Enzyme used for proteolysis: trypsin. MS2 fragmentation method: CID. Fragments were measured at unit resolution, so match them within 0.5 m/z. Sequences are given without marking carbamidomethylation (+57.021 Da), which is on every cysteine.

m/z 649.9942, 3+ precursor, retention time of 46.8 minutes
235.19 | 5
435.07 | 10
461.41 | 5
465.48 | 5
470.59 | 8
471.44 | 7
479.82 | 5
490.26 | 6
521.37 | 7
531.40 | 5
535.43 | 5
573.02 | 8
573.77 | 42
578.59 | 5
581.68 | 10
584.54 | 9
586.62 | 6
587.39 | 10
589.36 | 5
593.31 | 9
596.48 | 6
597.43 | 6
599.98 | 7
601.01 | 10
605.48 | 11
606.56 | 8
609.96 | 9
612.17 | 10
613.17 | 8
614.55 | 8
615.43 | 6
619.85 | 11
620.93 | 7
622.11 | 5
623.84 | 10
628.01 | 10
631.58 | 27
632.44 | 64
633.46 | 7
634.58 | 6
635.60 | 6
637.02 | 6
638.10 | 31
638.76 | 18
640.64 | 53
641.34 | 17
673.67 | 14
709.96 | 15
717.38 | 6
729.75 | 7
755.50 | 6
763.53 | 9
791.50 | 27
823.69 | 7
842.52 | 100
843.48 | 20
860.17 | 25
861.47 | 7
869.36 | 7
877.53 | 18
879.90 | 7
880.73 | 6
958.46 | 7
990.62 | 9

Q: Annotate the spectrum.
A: y4 at 521.37, y6 +LE at 763.53, y7 +N at 877.53, y8 +L at 990.62, y9++ +A at 531.40, y13++ at 709.96, y14++ +Y at 791.50, y15++ +H at 860.17, y15+++ at 573.77, y16+++ +D at 612.17, b5 at 587.39, b9 at 958.46, b9++ at 479.82, b11++ +LN at 593.31, y5-H2O at 632.44, b8-H2O at 869.36, b11-H2O++ at 584.54

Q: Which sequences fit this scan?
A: NDHYGAQTALNLEETK(+8)K(+8)
Probability correct: 0.99

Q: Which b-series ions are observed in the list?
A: b5, b9 and b11.

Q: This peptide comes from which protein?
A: 2-isopropylmalate synthase (leuA, A6QIQ3), residues 252 to 268.

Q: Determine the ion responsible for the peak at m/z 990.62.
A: What appears at m/z 990.62 is y8, namely the last 8 residues (LNLEETKK), charge 1+.

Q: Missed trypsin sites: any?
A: No missed sites.